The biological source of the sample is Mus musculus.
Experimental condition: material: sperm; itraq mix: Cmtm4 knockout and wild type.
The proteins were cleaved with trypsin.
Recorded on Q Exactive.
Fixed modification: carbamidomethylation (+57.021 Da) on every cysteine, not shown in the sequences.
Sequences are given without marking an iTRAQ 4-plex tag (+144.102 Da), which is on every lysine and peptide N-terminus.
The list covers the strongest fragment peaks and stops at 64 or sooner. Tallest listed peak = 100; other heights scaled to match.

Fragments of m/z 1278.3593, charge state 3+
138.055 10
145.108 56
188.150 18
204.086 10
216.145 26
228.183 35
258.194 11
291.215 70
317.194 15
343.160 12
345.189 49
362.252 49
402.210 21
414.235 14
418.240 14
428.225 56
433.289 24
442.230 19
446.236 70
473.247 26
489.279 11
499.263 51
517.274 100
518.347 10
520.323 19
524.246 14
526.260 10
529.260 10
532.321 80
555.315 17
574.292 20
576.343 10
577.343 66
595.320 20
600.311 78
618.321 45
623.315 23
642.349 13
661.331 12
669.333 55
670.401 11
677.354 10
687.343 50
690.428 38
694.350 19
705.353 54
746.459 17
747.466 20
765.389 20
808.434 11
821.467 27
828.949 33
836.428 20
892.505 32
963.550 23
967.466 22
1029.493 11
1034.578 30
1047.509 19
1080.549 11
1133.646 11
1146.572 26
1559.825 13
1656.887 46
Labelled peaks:
* 291.215 = y1
* 362.252 = y2
* 433.289 = y3
* 520.323 = y4
* 577.343 = y5
* 690.428 = y6
* 821.467 = y7
* 892.505 = y8
* 963.550 = y9
* 1034.578 = y10
* 1133.646 = y11
* 1559.825 = y16
* 1656.887 = y17
* 828.949 = y17++
* 216.145 = b1
* 345.189 = b2
* 446.236 = b3
* 517.274 = b4
* 618.321 = b5
* 705.353 = b6
* 1047.509 = b10
* 1146.572 = b11
* 428.225 = b3-H2O
* 499.263 = b4-H2O
* 600.311 = b5-H2O
* 687.343 = b6-H2O
* 1029.493 = b10-H2O
* 188.150 = a1
* 317.194 = a2
* 418.240 = a3
* 489.279 = a4
* 677.354 = a6
* 343.160 = int(PTSG)
* 442.230 = int(PTSGV)
* 524.246 = int(PPGSGQ)
* 526.260 = int(PGSGQV)
* 555.315 = int(PTSGVI)
* 576.343 = int(TTTK)
* 145.108 = tag ion
Rank 1: AETATSPTSGVISLAATTTKPPGSGQVAAAMIGSAAK [very high]
Calculated mass: 3832.0617 Da
Share of listed intensity explained: 72%
Cleavages seen: 21 of 36
Precursor neutral mass: 3832.056 Da